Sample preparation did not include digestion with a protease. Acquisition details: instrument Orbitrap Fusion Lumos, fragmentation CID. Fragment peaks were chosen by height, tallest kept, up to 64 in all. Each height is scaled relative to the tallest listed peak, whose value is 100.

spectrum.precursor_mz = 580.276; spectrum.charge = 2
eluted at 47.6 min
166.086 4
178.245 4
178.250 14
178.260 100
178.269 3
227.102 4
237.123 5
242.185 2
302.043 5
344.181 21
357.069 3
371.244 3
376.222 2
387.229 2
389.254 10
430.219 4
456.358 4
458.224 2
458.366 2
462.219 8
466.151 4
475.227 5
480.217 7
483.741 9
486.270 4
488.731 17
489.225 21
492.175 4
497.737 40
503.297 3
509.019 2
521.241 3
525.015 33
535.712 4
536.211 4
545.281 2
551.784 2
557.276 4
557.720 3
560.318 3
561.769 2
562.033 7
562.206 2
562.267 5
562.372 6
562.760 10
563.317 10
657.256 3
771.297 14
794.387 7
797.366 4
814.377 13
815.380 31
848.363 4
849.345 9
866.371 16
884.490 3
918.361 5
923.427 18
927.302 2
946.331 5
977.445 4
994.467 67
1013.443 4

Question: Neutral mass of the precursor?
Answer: 1158.537 Da, i.e. (m/z − 1.00728) × 2.

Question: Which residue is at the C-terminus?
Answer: Phenylalanine, i.e. F.

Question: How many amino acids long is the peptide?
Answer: It has 10 residues.

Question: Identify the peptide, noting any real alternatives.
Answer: KLFNGSM[Oxidation]EAF [firm]

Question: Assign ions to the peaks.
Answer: y1 = 166.086, y2 = 237.123, y6 = 657.256, y7 = 771.297, y8 = 918.361, b2 = 242.185, b3 = 389.254, b4 = 503.297, b5 = 560.318, b7 = 794.387, b8 = 923.427, b8(2+) = 462.219, b9 = 994.467, b9(2+) = 497.737, y9-H2O = 1013.443, b3-H2O = 371.244, b4-NH3 = 486.270, b9-NH3 = 977.445, b9-H2O(2+) = 488.731, b9-NH3(2+) = 489.225

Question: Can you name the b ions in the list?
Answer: b2, b3, b4, b5, b7, b8 and b9.

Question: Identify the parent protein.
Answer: SLIT-ROBO Rho GTPase-activating protein 3 (SRGAP3, O43295), residues 502 to 511.

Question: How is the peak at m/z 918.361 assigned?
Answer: Peak m/z 918.361 -> y8: the last 8 residues (FNGSMEAF), charge 1+.